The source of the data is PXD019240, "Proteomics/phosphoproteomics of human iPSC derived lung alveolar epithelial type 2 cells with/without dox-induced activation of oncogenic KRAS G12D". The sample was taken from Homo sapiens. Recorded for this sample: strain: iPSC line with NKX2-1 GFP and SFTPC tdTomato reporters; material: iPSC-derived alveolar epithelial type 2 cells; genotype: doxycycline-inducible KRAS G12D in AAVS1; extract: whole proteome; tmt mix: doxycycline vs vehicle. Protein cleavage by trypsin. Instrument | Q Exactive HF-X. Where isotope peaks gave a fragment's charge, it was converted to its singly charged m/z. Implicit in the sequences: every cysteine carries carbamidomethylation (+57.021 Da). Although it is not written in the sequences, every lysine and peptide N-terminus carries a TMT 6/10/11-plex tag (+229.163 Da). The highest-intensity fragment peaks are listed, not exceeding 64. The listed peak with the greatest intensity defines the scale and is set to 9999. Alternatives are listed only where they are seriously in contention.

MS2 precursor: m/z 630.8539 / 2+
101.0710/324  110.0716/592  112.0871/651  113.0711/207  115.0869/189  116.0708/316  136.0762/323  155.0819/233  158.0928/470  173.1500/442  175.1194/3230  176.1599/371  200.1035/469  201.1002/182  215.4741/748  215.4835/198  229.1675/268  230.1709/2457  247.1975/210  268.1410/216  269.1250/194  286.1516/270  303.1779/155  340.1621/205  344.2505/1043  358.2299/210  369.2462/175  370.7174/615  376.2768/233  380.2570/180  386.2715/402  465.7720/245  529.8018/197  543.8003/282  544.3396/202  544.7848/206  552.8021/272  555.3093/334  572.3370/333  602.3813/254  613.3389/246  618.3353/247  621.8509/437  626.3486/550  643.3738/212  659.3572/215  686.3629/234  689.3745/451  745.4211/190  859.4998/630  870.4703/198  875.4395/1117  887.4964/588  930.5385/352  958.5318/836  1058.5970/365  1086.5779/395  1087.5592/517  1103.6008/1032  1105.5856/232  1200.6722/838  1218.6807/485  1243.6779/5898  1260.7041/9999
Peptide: RGEAPFAQR
Match confidence: 99%
PTMs: only the fixed ones
Elemental formula: C52[13C]4H90N17[15N]O15
Theoretical neutral mass: 1259.6938 Da
Explained intensity: 57%
Bond coverage: 7 of 8
Species: Homo sapiens
Annotation: [(175.1194, "y1"), (303.1779, "y2"), (618.3353, "y5"), (689.3745, "y6"), (875.4395, "y8"), (386.2715, "b1"), (572.3370, "b3"), (643.3738, "b4"), (370.7174, "b5^2"), (887.4964, "b6"), (958.5318, "b7"), (543.8003, "b8^2"), (158.0928, "y1-NH3"), (286.1516, "y2-NH3"), (555.3093, "b3-NH3"), (626.3486, "b4-NH3"), (870.4703, "b6-NH3"), (544.3396, "a3"), (859.4998, "a6"), (930.5385, "a7"), (621.8509, "prec-H2O^2"), (1260.7041, "prec"), (101.0710, "Imm-Q"), (112.0871, "Imm-R-NH3"), (230.1709, "intact tag")]